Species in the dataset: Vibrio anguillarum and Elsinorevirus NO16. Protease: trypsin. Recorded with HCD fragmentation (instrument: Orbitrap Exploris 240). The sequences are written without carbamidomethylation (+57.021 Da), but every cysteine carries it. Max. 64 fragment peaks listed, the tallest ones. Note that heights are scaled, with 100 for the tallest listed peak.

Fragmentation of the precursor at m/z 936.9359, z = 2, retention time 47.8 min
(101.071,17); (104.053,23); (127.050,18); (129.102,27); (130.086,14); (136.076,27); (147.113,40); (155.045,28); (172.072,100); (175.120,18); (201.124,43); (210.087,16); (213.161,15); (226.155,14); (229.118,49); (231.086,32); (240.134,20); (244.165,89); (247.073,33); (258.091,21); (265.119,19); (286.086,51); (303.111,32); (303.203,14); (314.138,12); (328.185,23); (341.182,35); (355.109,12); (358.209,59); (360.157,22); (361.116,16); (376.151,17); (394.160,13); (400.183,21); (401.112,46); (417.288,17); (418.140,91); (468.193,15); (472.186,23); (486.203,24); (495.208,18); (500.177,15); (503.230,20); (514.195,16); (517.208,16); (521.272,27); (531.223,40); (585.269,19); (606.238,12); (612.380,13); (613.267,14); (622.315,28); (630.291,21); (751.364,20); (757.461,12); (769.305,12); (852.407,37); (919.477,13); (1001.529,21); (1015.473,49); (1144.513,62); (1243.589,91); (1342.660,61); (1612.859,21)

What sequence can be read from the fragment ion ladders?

The neutral mass of the precursor (m/z 936.9359, 2+) is 1871.857 Da.

y series read C-terminus first; origin at water plus a proton (19.018):
y1 147.113: +128.095 = K
y2 244.165: +97.052 = P
y3 358.209: +114.044 = N
y4 521.272: +163.063 = Y
y5 622.315: +101.043 = T
y6 751.364: +129.049 = E
y7 852.407: +101.043 = T
y8 1015.473: +163.066 = Y
y9 1144.513: +129.040 = E
y10 1243.589: +99.076 = V
y11 1342.660: +99.071 = V
MH+ minus the last y ion: 530.20 = an unassigned stretch

Take a proton (1.007) as the start and read the b series from the N-terminus:
b2 172.072: +171.065 = a gap (could be G + N, in either order)
b3 303.111: +131.039 = M
b4 418.140: +115.029 = D
b5 531.223: +113.083 = L/I
b6 630.291: +99.068 = V

Putting the steps together: <gap 171.065>MDLVVEYTETYNPK. This is not a full sequence. Leu and Ile weigh the same, so both are written L.

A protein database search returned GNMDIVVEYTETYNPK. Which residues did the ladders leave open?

Gap 171.065 -> GN (171.064)
Whole peptide: calculated 1871.861 Da, measured 1871.857.

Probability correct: 99%
Assignments:
* 147.113 = y(1)+
* 244.165 = y(2)+
* 358.209 = y(3)+
* 521.272 = y(4)+
* 622.315 = y(5)+
* 751.364 = y(6)+
* 852.407 = y(7)+
* 1015.473 = y(8)+
* 1144.513 = y(9)+
* 1243.589 = y(10)+
* 1342.660 = y(11)+
* 172.072 = b(2)+
* 303.111 = b(3)+
* 418.140 = b(4)+
* 531.223 = b(5)+
* 630.291 = b(6)+
* 129.102 = y(1)-H2O+
* 130.086 = y(1)-NH3+
* 226.155 = y(2)-H2O+
* 341.182 = y(3)-NH3+
* 155.045 = b(2)-NH3+
* 286.086 = b(3)-NH3+
* 401.112 = b(4)-NH3+
* 514.195 = b(5)-NH3+
* 613.267 = b(6)-NH3+
* 503.230 = a(5)+
* 201.124 = internal-DI-CO
* 213.161 = internal-IV
* 229.118 = internal-DI
* 247.073 = internal-MD
* 265.119 = internal-YT
* 328.185 = internal-DIV
* 360.157 = internal-MDI
* 361.116 = internal-NMD
* 376.151 = internal-EYT-H2O
* 394.160 = internal-EYT
* 495.208 = internal-YTET
* 104.053 = immonium M
* 136.076 = immonium Y